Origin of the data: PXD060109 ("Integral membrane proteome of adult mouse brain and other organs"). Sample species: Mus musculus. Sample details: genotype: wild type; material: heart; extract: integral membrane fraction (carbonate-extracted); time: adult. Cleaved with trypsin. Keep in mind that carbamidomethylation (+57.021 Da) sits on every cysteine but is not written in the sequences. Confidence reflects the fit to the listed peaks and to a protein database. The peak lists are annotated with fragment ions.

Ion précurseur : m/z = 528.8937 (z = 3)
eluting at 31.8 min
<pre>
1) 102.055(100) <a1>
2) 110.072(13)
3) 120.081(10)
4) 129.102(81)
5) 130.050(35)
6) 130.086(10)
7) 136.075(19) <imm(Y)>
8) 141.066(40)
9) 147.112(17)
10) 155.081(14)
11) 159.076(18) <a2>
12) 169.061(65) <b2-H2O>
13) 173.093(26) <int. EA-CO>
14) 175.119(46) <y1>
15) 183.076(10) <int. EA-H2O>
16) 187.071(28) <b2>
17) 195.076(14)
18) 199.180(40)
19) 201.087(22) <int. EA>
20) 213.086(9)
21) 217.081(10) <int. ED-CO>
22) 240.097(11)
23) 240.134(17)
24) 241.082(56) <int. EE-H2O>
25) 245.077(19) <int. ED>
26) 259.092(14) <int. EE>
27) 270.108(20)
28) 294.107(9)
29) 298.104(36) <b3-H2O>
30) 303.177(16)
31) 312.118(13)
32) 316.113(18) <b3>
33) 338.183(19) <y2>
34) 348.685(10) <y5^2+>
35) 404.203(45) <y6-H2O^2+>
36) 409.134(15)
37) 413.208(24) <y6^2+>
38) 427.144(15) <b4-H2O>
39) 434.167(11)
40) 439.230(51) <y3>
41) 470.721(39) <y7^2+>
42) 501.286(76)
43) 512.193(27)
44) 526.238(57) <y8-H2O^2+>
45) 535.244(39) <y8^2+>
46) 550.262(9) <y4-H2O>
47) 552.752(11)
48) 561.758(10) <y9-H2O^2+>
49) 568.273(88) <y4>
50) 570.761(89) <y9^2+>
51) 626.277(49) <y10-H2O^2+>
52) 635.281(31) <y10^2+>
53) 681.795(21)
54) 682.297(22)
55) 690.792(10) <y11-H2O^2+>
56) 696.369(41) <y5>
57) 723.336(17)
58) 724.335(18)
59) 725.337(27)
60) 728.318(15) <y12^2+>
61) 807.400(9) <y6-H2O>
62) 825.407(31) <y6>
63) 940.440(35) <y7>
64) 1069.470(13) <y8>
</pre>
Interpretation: EGEEAEDEKETYR (confidence 99%)
Theoretical neutral mass: 1583.6587 Da | Error: +0.3 ppm | Cleavages seen: 12 of 12 | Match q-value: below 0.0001 | Taxon: Mus musculus | Stretches of unproven order: none